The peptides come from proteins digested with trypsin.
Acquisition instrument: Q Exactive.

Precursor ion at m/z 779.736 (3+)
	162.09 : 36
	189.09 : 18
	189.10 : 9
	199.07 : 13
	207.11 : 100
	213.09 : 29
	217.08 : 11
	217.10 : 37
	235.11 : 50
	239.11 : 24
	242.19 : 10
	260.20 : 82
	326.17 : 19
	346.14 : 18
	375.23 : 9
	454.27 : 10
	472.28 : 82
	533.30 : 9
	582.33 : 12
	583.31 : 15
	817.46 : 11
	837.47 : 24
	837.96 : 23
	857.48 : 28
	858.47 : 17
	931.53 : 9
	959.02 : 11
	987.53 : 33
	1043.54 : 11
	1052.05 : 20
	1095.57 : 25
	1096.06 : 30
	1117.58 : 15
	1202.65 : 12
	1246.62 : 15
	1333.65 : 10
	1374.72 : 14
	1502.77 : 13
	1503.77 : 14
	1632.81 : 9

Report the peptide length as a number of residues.
It contains 20 residues.

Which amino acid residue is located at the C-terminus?
Lysine, symbol K.

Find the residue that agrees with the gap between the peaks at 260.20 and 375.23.
The residue matching the gap of 115.03 is aspartate (D), residue mass 115.03.

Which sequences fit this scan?
FSEGGWGIIRVYDKEQPDLK
How sure: 99%

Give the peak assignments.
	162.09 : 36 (none)
	189.09 : 18 (SE-28 internal)
	189.10 : 9 (none)
	199.07 : 13 (SE-18 internal)
	207.11 : 100 (a2)
	213.09 : 29 (PD internal)
	217.08 : 11 (SE internal)
	217.10 : 37 (b2-18)
	235.11 : 50 (b2)
	239.11 : 24 (none)
	242.19 : 10 (y2-18)
	260.20 : 82 (y2)
	326.17 : 19 (none)
	346.14 : 18 (b3-18)
	375.23 : 9 (y3)
	454.27 : 10 (y4-18)
	472.28 : 82 (y4)
	533.30 : 9 (none)
	582.33 : 12 (y5-18)
	583.31 : 15 (y5-17)
	817.46 : 11 (none)
	837.47 : 24 (y14(2+))
	837.96 : 23 (none)
	857.48 : 28 (y7)
	858.47 : 17 (none)
	931.53 : 9 (none)
	959.02 : 11 (y16(2+))
	987.53 : 33 (y17(2+))
	1043.54 : 11 (y18-17(2+))
	1052.05 : 20 (y18(2+))
	1095.57 : 25 (y19(2+))
	1096.06 : 30 (b19(2+))
	1117.58 : 15 (y9-18)
	1202.65 : 12 (b11)
	1246.62 : 15 (none)
	1333.65 : 10 (none)
	1374.72 : 14 (none)
	1502.77 : 13 (none)
	1503.77 : 14 (none)
	1632.81 : 9 (none)